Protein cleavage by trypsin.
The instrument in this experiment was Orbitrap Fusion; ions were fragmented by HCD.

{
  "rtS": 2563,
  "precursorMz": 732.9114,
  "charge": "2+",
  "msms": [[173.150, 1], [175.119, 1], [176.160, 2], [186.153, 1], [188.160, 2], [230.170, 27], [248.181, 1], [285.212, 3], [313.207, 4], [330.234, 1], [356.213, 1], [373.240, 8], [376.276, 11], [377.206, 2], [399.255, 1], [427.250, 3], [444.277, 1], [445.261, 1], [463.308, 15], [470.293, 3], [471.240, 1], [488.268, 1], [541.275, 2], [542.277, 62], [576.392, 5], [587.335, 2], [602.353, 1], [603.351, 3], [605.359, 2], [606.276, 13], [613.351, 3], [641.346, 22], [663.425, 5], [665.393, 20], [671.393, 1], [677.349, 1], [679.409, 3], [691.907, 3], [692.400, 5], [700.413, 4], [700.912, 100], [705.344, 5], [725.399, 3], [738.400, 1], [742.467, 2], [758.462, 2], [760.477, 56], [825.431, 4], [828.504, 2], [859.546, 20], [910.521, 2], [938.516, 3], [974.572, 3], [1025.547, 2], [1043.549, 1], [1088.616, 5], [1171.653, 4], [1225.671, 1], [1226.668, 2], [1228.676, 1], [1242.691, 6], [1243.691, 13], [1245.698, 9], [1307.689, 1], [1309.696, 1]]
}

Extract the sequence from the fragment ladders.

Since the precursor at m/z 732.9114 has charge 2+, its neutral mass is 1463.808 Da.

Start at 19.018 (water plus a proton) and follow the y series from the C-terminus:
y1 376.276: +357.258 = K(+229.16)
y2 463.308: +87.032 = S
y3 576.392: +113.084 = L/I
y4 663.425: +87.033 = S
y5 760.477: +97.052 = P
y6 859.546: +99.069 = V
y7 974.572: +115.026 = D
y8 1088.616: +114.044 = N
Beyond the last y ion, up to the whole peptide (MH+): 376.20 = M(+15.99) with the terminal +229.16

b ladder, starting at 1.007 for a proton, read from the N-terminus:
b1 377.206: +376.199 = M(+15.99) with the terminal +229.16
b3 606.276: +229.070 = perhaps D + N (order unknown)
b4 705.344: +99.068 = V

(tmt)-M(ox)NDVPSISK(tmt), calculated mass 1463.806 Da, is the peptide that was matched. Telling L from I takes more than these masses.

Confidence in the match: confident, 99%
Identified fragments:
y1 +K(tmt): 376.276
y2 +S: 463.308
y3 +I: 576.392
y4 +S: 663.425
y5 +P: 760.477
y6 +V: 859.546
y7 +D: 974.572
y8 +N: 1088.616
b1 +(tmt)-M(ox): 377.206
b3 +ND: 606.276
b4 +V: 705.344
y5-H2O: 742.467
b2-CH4SO: 427.250
b3-CH4SO: 542.277
b4-CH4SO: 641.346
b5-CH4SO: 738.400
b6-CH4SO: 825.431
b7-CH4SO: 938.516
b8-CH4SO: 1025.547
a4: 677.349
precursor-CH4SO²⁺: 700.912
tag ion: 230.170